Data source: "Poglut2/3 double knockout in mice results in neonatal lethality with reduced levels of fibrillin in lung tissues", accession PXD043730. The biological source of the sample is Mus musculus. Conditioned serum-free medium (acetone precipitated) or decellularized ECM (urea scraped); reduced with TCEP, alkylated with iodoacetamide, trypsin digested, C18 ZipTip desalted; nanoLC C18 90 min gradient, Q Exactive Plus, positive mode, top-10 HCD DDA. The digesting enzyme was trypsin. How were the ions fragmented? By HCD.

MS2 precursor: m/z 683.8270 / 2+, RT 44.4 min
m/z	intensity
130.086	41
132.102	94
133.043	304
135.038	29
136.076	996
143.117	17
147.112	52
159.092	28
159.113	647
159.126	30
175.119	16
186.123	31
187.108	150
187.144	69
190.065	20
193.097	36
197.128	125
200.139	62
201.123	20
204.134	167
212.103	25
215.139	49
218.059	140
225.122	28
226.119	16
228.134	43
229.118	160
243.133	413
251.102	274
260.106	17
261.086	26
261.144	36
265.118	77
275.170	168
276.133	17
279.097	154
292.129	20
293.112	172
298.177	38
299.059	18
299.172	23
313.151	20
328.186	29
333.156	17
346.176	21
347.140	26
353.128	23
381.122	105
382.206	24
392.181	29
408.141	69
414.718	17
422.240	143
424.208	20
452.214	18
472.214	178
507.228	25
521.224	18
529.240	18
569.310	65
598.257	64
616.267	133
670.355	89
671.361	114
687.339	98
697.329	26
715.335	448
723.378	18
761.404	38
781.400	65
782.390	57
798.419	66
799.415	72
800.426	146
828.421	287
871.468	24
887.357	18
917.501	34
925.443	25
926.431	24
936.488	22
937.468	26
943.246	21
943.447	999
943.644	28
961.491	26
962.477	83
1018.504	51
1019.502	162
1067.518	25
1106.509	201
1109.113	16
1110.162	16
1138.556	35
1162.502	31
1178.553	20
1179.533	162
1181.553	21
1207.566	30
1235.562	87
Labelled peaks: y(1) = 132.102 | y(2) = 261.144 | y(3) = 424.208 | b(4) = 472.214 | b(5) = 529.240 | b(6) = 616.267 | b(7) = 715.335 | b(8) = 828.421 | b(8)(2+) = 414.718 | b(9) = 943.447 | b(10) = 1106.509 | b(11) = 1235.562 | y(2)-H2O = 243.133 | y(4)-H2O = 521.224 | b(6)-H2O = 598.257 | b(7)-H2O = 697.329 | b(9)-H2O = 925.443 | b(9)-NH3 = 926.431 | a(7) = 687.339 | a(8) = 800.426 | internal SV-CO = 159.113 | internal SV = 187.108 | internal ID-CO = 201.123 | internal ID = 229.118 | internal DY-CO = 251.102 | internal YE-CO = 265.118 | internal DY = 279.097 | internal YE = 293.112 | internal VID = 328.186 | internal IDY = 392.181 | internal DYE = 408.141 | Imm-Y = 136.076
Peptide call: RAEDGSVIDYEL
How sure: 99%
Could also be: none close
Chemical formula: C58H91N15O23
Calculated monoisotopic mass: 1365.6412 Da
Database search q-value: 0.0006
Protein match: Annexin A2 (Anxa2, P07356)
Peptide ends: one end was not made by the enzyme